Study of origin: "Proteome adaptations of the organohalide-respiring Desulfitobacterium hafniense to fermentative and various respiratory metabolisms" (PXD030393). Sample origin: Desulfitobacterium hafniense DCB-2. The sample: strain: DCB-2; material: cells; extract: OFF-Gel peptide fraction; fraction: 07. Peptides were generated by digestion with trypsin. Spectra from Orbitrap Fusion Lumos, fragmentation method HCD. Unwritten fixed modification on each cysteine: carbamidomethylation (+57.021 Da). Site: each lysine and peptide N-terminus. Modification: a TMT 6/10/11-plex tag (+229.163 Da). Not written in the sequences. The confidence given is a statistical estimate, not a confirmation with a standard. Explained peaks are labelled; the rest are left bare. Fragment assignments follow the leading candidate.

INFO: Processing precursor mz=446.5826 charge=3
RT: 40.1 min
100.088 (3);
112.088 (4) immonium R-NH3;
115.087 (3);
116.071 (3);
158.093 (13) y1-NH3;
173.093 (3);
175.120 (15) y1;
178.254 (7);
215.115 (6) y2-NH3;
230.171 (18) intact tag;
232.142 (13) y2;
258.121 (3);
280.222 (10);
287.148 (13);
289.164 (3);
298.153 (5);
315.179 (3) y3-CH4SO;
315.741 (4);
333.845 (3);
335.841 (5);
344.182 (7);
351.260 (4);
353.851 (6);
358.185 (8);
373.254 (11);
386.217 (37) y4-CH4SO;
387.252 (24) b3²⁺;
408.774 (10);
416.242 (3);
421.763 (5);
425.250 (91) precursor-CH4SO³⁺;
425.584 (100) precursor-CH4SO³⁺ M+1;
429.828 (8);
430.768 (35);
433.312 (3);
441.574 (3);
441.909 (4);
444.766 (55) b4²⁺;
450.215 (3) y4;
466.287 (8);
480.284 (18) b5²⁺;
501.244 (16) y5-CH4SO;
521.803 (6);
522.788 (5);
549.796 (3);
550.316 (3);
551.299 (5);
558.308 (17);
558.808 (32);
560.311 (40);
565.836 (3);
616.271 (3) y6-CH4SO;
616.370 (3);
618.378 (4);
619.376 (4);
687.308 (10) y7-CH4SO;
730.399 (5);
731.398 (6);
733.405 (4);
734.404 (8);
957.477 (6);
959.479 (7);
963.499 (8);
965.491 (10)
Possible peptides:
* KADDAM[Oxidation]GR (99%)
Mods: oxidation on M6 | Chemical formula: C49[13C]8H98N14[15N]2O18S | Theoretical neutral mass: 1336.7175 Da | Intensity explained: 55% | Cleavages seen: 5 of 7 | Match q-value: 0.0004 | Protein match: Diguanylate cyclase and metal dependent phosphohydrolase (Dhaf_4565, B8FWR8) | Residues: 637-644 | Neutral mass: 1336.726 Da